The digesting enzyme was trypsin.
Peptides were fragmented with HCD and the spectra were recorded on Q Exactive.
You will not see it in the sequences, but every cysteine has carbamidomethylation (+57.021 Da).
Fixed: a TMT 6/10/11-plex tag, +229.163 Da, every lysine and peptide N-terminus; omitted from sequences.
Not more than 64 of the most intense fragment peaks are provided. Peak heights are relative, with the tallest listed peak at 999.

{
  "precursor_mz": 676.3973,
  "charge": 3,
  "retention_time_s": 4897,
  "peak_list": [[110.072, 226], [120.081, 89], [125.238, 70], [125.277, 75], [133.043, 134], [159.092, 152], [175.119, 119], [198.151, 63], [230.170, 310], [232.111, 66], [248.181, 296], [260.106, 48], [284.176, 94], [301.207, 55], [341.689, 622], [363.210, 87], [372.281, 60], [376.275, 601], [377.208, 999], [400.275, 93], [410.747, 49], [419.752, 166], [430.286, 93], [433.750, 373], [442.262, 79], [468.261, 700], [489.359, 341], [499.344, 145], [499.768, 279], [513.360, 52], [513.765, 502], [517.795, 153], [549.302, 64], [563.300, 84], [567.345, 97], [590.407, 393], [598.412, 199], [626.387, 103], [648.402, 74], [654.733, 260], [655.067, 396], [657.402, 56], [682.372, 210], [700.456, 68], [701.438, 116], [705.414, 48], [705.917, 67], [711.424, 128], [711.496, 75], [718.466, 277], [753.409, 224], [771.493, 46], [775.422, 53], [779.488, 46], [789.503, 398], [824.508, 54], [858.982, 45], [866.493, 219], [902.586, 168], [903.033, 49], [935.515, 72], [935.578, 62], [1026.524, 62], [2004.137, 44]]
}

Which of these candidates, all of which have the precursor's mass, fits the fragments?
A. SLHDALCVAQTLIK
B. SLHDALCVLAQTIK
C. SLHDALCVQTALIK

Select B (SLHDALCVLAQTIK).

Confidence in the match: very high
Identified fragments:
376.28	y1
489.36	y2
590.41	y3
718.47	y4
789.50	y5
902.59	y6
430.29	b2
567.35	b3
284.18	b3²⁺
682.37	b4
341.69	b4²⁺
753.41	b5
377.21	b5²⁺
866.49	b6
433.75	b6²⁺
1026.52	b7
513.77	b7²⁺
563.30	b8²⁺
700.46	y4-H2O
701.44	y4-NH3
771.49	y5-H2O
232.11	CV-CO internal
260.11	CV internal
110.07	imm H
133.04	imm C(cam)
230.17	cleaved tag